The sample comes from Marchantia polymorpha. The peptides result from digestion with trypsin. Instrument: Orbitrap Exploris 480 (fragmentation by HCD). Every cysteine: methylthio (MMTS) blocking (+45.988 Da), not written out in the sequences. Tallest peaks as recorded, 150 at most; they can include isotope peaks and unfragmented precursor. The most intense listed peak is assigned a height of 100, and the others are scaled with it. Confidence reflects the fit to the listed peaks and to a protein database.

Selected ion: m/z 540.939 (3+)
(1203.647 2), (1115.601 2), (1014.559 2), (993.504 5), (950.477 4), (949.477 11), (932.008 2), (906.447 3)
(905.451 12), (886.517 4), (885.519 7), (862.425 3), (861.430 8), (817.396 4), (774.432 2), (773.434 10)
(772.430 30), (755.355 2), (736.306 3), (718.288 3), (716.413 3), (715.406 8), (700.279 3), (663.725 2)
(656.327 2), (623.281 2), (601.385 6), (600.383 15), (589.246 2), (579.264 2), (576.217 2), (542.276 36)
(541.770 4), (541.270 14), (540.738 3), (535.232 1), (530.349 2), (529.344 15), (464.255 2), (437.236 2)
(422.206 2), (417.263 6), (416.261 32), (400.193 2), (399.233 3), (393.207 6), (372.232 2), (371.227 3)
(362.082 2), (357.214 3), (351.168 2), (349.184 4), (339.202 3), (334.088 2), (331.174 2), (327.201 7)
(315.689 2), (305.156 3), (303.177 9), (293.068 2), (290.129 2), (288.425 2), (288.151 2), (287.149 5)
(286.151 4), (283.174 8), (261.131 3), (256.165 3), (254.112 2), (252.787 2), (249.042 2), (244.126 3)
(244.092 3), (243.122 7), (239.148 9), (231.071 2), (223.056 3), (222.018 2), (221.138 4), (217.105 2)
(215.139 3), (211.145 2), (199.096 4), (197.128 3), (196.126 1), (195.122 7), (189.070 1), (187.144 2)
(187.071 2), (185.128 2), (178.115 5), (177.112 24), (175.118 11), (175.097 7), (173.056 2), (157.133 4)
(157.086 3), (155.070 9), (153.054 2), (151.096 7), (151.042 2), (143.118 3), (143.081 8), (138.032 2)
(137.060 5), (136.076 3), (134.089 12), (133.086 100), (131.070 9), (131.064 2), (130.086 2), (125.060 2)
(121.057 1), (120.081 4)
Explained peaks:
m/z 143.081: b2
m/z 175.118: y1
m/z 244.092: internal GDA
m/z 256.165: b3
m/z 286.151: y2-NH3
m/z 303.177: y2
m/z 339.202: b4-H2O
m/z 357.214: b4
m/z 399.233: y3-NH3
m/z 416.261: y3
m/z 417.263: y3+i
m/z 529.344: y4
m/z 530.349: y4+i
m/z 589.246: b6-H2O
m/z 600.383: y5
m/z 601.385: y5+i
m/z 715.406: y6
m/z 716.413: y6+i
m/z 718.288: b7-H2O
m/z 736.306: b7
m/z 772.430: y7
m/z 773.434: y7+i
m/z 774.432: y7+2i
m/z 885.519: y8
m/z 886.517: y8+i
m/z 1014.559: y9
m/z 1115.601: y10
Likeliest peptide: AALTCTELGDAILQR
Assignment confidence: high
Calculated mass: 1619.8011 Da; Bonds covered: 13 of 14; Species: Marchantia polymorpha; Neutral mass: 1619.795 Da; Stretches of unproven order: none